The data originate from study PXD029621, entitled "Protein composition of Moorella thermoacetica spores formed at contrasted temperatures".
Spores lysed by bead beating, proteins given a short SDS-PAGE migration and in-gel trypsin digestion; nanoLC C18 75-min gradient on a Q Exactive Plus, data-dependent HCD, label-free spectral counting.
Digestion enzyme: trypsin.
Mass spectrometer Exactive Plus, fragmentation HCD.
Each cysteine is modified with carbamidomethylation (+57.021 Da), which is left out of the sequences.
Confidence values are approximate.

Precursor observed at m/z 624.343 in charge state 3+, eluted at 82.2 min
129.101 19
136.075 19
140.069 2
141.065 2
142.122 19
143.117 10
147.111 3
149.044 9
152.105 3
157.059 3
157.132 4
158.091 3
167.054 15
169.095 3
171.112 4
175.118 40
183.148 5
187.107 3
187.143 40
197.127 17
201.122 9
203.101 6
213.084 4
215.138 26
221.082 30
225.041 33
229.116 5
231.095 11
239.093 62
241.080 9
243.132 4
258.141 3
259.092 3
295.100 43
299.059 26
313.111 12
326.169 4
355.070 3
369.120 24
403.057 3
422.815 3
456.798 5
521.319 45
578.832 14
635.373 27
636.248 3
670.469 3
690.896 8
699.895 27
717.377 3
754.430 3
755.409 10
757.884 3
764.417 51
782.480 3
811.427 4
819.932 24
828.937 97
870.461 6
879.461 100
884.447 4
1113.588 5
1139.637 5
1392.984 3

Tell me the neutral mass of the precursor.
Neutral mass: 1870.007 Da; formula: (m/z − 1.00728) × 3.

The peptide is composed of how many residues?
Residue count: 15.

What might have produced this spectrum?
* ITEEELDELERLLIR (99%)

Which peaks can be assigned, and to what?
y14^2+ at 879.461, y13^2+ at 828.937, y12^2+ at 764.417, y8^2+ at 521.319, a2 at 187.143, y1 at 175.118, y10^2+ at 635.373, y11^2+ at 699.895, b2 at 215.138, y13-H2O^2+ at 819.932, b2-H2O at 197.127, y9^2+ at 578.832, int TE at 231.095, y12-H2O^2+ at 755.409, int EE-H2O at 241.080, int LD-CO at 201.122, y11-H2O^2+ at 690.896, int TE-CO at 203.101, y14-H2O^2+ at 870.461, y7^2+ at 456.798, y9-NH3 at 1139.637, int LD at 229.116, int TE-H2O at 213.084, b3-H2O at 326.169, int EL at 243.132, y6-NH3 at 782.480, y5 at 670.469, y1-NH3 at 158.091, int EE at 259.092

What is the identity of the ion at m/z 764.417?
Assignment for m/z 764.417: y12^2+, i.e. the last 12 residues (EELDELERLLIR), charge 2+.

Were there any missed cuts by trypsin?
Uncut after R11; total 1.